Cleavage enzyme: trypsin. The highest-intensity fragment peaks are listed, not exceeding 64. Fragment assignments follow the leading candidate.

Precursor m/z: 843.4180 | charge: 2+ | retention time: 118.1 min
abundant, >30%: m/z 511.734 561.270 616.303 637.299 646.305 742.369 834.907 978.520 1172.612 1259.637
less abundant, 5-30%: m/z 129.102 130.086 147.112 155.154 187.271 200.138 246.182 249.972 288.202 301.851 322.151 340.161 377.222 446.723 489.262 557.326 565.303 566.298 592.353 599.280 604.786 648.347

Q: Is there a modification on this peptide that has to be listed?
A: Yes (carbamidomethylation on H6).

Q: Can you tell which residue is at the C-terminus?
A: Lysine (K)

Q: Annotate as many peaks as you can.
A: 147.11 y1 | 246.18 y2 | 377.22 y3 | 565.30 y5 | 978.52 y10 | 1172.61 y11 | 1259.64 y12 | 742.37 y14(2+) | 340.16 b3 | 511.73 b10(2+) | 561.27 b11(2+) | 604.79 b12(2+) | 129.10 y1-18 | 130.09 y1-17 | 322.15 b3-18 | 646.31 b13-18(2+) | 834.91 p-17(2+)

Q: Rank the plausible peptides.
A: {"TTHSSH[Carbamidomethyl]SGGLVSTMVK": 0.90}

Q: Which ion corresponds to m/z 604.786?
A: The signal at m/z 604.786 corresponds to b12(2+), namely the first 12 residues (TTHSSHSGGLVS), charge 2+.

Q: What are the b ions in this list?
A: b3, b10, b11 and b12.